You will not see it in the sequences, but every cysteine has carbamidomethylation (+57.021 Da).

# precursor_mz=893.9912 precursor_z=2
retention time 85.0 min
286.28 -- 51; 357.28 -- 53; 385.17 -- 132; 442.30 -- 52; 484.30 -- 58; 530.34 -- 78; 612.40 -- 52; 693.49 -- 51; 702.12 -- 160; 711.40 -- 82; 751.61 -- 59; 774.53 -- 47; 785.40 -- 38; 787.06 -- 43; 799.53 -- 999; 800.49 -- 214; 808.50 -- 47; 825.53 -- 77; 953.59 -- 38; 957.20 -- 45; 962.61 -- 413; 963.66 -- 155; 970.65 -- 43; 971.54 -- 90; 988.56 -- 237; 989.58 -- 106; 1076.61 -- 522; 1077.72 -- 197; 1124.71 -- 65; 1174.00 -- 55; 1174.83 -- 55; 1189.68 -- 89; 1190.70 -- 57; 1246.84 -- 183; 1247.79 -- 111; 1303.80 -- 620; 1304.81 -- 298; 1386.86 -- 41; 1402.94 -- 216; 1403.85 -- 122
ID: VDAVVGGLNYPTAEILR
Estimated confidence: 99%
Chemical formula: C80H131N21O25 | Monoisotopic mass: 1785.9625 Da | Precursor error: +3.0 ppm | Intensity explained: 93% | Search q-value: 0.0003 | Source protein: Phosphate acetyltransferase (pta, Q600E9) | Residues: 111-127 | Order not shown by the fragments: V1-D2, P11-A13, I15-R17
Peak labels: 286.28 is b3, 357.28 is a4, 385.17 is b4, 484.30 is b5, 530.34 is y4, 693.49 is b8-18, 702.12 is y13^2, 711.40 is b8, 751.61 is y14^2, 787.06 is y15^2, 799.53 is y7, 800.49 is y7 13C, 808.50 is b9-17, 825.53 is b9, 962.61 is y8, 963.66 is y8 13C, 970.65 is b10-18, 971.54 is b10-17, 988.56 is b10, 989.58 is b10 13C, 1076.61 is y9, 1077.72 is y9 13C, 1189.68 is y10, 1190.70 is y10 13C, 1246.84 is y11, 1247.79 is y11 13C, 1303.80 is y12, 1304.81 is y12 13C, 1386.86 is b14, 1402.94 is y13, 1403.85 is y13 13C

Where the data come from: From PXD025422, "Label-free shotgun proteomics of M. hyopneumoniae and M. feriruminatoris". Species in the dataset: Mesomycoplasma hyopneumoniae 232 and Mycoplasma feriruminatoris. Cleavage enzyme: trypsin. Instrument and fragmentation method: LTQ Orbitrap Velos, CID. The fragment scans are low resolution (about ±0.5 m/z).